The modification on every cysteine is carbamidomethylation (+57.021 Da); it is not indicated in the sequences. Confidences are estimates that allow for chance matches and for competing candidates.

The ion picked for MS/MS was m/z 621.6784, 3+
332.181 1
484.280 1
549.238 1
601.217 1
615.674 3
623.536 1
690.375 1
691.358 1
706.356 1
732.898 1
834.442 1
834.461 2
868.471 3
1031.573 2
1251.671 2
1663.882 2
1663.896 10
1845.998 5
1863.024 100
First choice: KAPQHTAVGFK(hib)QTVHK (0.35)
Fragment assignments:
mz,ion
332.181,b6(2+)
484.280,y4
615.674,p-H2O(3+)
690.375,b12(2+)
1251.671,b11
1663.896,y14
1863.024,p

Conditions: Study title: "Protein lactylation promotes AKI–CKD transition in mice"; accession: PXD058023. Organism of origin: Mus musculus. The sample: material: kidney. The enzyme used for digestion was trypsin. Acquisition instrument: timsTOF Pro. The peak lists were processed by MaxQuant, which moves fragments of known charge to their 1+ m/z.